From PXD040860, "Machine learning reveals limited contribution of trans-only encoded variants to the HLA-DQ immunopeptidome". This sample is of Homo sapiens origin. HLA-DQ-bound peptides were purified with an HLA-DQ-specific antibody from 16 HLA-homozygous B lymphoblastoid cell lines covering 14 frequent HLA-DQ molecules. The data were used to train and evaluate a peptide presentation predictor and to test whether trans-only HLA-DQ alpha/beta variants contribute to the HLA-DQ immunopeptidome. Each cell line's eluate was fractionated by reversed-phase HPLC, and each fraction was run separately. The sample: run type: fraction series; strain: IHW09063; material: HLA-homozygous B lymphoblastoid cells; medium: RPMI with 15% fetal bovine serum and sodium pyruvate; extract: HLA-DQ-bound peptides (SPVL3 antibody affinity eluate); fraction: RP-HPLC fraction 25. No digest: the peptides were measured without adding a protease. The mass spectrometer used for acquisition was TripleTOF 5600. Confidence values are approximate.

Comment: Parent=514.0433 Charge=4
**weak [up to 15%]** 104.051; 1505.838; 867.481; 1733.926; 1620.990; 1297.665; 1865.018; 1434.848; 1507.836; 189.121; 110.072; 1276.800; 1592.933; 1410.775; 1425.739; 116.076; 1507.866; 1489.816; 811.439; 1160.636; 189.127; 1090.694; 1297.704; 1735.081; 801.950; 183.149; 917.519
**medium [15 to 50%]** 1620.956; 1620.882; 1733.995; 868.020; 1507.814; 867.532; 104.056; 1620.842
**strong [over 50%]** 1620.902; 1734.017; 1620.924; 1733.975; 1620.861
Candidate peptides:
  IPLHFRKVVWGTADIMIG	fairly confident, 90%
Modifications: none
Cleavages seen: 7 of 17
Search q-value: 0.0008
Protein match: Matrilysin (MMP7, P09237)
Protein's organism: Homo sapiens
Neutral mass: 2052.144 Da
Order not shown by the fragments: I1-V9, G11-T12, I17-G18
Matched peaks:
104.051 imm(M)
110.072 imm(H)
183.149 a2
189.121 y2
801.950 b14-H2O²⁺
867.481 b15²⁺
1090.694 b9
1276.800 b10
1434.848 b12
1505.838 b13
1620.902 b14
1733.975 b15
1865.018 b16